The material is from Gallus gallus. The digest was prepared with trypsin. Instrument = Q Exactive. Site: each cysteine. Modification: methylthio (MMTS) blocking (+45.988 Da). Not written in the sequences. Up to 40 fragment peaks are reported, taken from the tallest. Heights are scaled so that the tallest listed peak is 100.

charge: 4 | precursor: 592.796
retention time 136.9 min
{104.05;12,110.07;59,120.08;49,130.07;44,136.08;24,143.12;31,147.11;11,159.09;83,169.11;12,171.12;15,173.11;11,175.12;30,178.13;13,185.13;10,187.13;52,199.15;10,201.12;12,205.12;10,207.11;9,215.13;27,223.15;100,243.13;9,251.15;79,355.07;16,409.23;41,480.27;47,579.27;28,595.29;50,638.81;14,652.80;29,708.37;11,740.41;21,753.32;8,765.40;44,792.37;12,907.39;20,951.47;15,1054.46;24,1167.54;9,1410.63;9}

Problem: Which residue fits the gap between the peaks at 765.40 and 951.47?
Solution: The gap is 186.07, which matches tryptophan (W), residue mass 186.08.

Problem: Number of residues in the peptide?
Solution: 19 amino acid residues.

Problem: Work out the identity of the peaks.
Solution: 110.07 (H immonium), 120.08 (F immonium), 159.09 (W immonium), 175.12 (y(1)), 205.12 (y(3)++), 223.15 (a(2)), 251.15 (b(2)), 409.23 (y(3)), 480.27 (y(4)), 579.27 (b(9)++), 595.29 (y(5)), 652.80 (b(10)++), 708.37 (y(6)), 765.40 (y(7)), 792.37 (b(6)), 951.47 (y(8))

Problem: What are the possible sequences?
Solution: HIPEWEHLDFIWGLDAPHR, 99%

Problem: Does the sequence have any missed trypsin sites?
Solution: Missed sites: 0.